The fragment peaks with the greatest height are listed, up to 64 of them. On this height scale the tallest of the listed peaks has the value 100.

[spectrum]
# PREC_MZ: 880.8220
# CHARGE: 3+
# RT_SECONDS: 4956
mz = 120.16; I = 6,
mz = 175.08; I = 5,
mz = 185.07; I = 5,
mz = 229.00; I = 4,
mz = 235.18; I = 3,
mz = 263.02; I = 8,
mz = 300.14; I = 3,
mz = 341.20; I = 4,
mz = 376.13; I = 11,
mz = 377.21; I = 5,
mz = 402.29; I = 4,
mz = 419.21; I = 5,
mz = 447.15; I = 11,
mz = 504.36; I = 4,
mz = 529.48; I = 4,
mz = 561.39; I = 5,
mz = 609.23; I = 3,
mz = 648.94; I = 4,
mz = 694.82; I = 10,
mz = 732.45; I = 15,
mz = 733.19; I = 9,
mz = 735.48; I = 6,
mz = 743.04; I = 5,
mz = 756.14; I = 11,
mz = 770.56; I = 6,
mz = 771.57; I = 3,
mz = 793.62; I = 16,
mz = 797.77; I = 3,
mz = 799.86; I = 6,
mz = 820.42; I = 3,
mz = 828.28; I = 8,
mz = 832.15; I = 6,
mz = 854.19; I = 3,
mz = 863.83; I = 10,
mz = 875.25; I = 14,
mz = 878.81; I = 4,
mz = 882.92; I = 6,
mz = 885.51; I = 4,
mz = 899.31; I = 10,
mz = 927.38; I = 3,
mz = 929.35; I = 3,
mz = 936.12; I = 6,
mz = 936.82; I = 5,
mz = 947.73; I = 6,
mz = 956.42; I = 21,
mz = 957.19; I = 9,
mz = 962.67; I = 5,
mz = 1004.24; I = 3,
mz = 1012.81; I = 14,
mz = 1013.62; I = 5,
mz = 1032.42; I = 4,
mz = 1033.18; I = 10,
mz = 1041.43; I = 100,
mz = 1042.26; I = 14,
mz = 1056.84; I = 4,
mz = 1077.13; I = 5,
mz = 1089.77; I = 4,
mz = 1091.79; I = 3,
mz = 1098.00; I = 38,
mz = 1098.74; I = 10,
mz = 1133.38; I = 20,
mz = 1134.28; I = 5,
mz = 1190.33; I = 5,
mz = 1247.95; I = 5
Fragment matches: {"175.08": "y1", "770.56": "y7", "885.51": "y8", "735.48": "y13^2+", "828.28": "y15^2+", "863.83": "y16^2+", "899.31": "y17^2+", "956.42": "y18^2+", "1012.81": "y19^2+", "1041.43": "y20^2+", "1098.00": "y21^2+", "1133.38": "y22^2+", "263.02": "b2", "376.13": "b3", "447.15": "b4", "936.12": "b18^2+", "341.20": "y3-H2O", "235.18": "a2", "793.62": "b15^2+ or y23^3+", "771.57": "y7 iso1"}
Candidate peptides: {"FDLALGLNAAGKREEAVDQLVAIAR": "confident, 99%"}
Chemical formula: C116H194N34O36
Calculated mass: 2639.4395 Da
Share of listed intensity explained: 55%
Backbone bonds with an ion: 13 of 24
Order not fixed by the main ion series: F1-D2, G11-K12, R13-V17, Q19-A24

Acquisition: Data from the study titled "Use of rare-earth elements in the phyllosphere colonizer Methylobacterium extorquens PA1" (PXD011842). Sample species: Methylorubrum extorquens PA1. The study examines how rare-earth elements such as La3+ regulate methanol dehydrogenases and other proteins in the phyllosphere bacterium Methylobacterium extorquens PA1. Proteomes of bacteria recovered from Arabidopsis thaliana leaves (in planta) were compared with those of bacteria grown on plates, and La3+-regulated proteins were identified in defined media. Recorded for this sample: strain: PA1; material: bacterial cells. Proteolysis was carried out with trypsin. Which instrument and fragmentation? Orbitrap Fusion and HCD. Fragments were measured at unit resolution, so match them within 0.5 m/z.